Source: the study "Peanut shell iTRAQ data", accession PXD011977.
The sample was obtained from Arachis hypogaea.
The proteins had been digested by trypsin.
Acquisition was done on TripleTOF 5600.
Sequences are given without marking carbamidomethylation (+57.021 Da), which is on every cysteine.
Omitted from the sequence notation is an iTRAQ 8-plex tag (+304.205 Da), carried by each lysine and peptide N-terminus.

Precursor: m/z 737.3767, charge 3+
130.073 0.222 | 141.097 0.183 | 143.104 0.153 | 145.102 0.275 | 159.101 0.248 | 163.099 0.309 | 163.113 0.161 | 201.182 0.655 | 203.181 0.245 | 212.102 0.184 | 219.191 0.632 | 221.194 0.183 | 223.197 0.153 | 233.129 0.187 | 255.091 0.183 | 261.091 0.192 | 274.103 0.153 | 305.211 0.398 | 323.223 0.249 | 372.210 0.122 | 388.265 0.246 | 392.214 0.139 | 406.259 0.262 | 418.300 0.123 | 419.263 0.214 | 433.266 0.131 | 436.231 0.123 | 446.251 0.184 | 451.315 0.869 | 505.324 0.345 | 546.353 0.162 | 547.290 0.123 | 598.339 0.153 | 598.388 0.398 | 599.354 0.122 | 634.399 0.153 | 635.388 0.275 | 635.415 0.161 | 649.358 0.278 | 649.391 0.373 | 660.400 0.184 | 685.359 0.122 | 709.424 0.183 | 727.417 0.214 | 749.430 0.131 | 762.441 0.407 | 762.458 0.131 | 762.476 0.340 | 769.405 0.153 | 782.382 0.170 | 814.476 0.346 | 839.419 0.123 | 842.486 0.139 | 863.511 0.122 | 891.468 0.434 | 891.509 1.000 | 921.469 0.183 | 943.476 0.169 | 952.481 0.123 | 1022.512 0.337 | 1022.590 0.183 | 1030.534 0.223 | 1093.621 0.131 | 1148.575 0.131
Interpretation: TVSGIEMASSESEFK
P(correct): 99%
PTMs: only the fixed ones | Calculated monoisotopic mass: 2209.1398 Da | Precursor error: -14.2 ppm | Share of listed intensity explained: 31% | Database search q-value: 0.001 | Protein match: Uncharacterized protein (Ahy_A09g042160, A0A445BF05) | Taxon: Arachis hypogaea | Stretches of unproven order: S3-G4, M7-S9, S10-E11
Matched peaks: intact tag 305.211, b1 406.259, y1 451.315, b2 505.324, y2 598.388, b4 649.391, y3-H2O 709.424, y3 727.417, b5 762.458, y4 814.476, a6 863.511, b6 891.509, y6 1030.534